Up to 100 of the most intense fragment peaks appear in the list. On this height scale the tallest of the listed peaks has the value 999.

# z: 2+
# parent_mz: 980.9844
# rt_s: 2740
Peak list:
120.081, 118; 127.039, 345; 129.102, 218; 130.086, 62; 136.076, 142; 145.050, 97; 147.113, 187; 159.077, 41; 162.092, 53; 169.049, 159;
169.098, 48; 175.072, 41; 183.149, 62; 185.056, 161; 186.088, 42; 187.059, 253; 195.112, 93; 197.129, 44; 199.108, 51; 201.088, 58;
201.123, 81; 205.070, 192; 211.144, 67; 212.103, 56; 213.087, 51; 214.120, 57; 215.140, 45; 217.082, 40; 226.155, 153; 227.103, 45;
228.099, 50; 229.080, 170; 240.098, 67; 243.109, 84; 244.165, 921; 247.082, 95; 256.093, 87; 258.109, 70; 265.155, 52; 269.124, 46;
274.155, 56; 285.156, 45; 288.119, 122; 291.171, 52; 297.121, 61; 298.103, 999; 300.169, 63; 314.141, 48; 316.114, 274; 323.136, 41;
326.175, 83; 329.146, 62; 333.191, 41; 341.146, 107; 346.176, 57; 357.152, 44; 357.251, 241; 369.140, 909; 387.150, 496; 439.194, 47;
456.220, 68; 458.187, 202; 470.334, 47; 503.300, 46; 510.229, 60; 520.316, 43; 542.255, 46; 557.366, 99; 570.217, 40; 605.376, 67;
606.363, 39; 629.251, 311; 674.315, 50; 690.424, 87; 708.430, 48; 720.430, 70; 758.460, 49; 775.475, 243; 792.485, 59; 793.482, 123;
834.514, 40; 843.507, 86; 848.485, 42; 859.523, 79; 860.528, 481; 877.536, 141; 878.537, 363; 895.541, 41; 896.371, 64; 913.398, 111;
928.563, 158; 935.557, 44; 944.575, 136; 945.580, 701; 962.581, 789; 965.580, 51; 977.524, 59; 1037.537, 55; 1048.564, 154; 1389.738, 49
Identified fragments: 147.113: y1; 244.165: y2; 357.251: y3; 470.334: y4; 557.366: y5; 720.430: y6; 848.485: y7; 977.524: y8; 1048.564: y9; 1389.738: y13; 229.080: b2; 316.114: b3; 387.150: b4; 458.187: b5; 629.251: b7; 913.398: b10; 129.102: y1-18; 130.086: y1-17; 226.155: y2-18; 298.103: b3-18; 369.140: b4-18; 896.371: b10-17; 201.088: a2; 288.119: a3; 159.077: int. SA; 183.149: int. LP-28; 186.088: int. AN; 201.123: int. SL; 211.144: int. LP; 214.120: int. NV; 240.098: int. EQ-18; 243.109: int. ANG; 258.109: int. EQ; 285.156: int. ANV; 329.146: int. AEQ; 357.152: int. NGAN; 136.076: Imm-Y
Best match: [Acetyl]-ADSAANGANVAEQYSLLPK, probability 99%
Modified residues: acetylation on the N-terminus
Calculated mass: 1959.9538 Da
Error: +0.2 ppm
Cleavages seen: 15 of 18
From protein: Eukaryotic translation initiation factor 3 subunit E (INT6, A0A177DY09)
Residues: 2-20
Precursor neutral mass: 1959.954 Da

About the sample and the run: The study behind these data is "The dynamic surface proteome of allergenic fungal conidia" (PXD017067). Conditions of this sample: organism: Alternaria alternata; material: resting conidia. Cleaved with trypsin. The mass spectrometer was Q Exactive.